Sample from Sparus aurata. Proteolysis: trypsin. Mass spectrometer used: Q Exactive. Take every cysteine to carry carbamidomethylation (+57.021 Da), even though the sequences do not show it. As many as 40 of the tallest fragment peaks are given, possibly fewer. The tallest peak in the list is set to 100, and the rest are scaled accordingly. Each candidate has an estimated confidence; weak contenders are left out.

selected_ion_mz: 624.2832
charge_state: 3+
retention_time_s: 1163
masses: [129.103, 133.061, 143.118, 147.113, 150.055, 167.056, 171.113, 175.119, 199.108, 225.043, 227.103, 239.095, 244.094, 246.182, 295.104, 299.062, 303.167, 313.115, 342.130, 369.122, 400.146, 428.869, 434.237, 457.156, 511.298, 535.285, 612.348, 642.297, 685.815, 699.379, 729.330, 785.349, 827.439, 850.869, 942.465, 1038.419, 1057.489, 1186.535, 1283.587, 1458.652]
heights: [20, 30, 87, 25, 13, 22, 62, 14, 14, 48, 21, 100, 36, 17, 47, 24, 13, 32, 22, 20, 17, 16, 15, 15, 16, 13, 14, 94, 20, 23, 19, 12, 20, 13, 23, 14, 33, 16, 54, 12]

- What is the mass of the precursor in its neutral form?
  1869.828 Da, obtained as 3 × (m/z − 1.00728).

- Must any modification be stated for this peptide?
  No modification to report.

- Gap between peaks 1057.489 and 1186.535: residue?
  Gap of 129.046 observed, consistent with residue mass 129.043 for glutamate (E).

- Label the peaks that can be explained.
  147.113 y1 +K; 246.182 y2 +V; 511.298 y4 +HQ; 612.348 y5 +T; 699.379 y6 +S; 827.439 y7 +Q; 942.465 y8 +D; 1057.489 y9 +D; 1186.535 y10 +E; 1283.587 y11 +P; 642.297 y11++; 685.815 y12++ +S; 729.330 y13++ +S; 850.869 y15++ +DQ; 171.113 b2 +VA; 129.103 y1-H2O; 143.118 a2; 199.108 int. PE-CO; 227.103 int. PE; 244.094 int. DQ; 342.130 int. PED; 457.156 int. PEDD

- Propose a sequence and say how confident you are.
  VADQSSPEDDQSTHQVK
Est. probability: 0.99
Other contenders: -

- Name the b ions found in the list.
  b2.

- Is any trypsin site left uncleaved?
  Zero missed sites.

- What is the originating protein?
  Protein phosphatase 1 regulatory subunit 1B (PPP1R1B, A0A671XFV1), residues 52 to 68.

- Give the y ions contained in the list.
  y1, y2, y4, y5, y6, y7, y8, y9, y10, y11, y12, y13 and y15.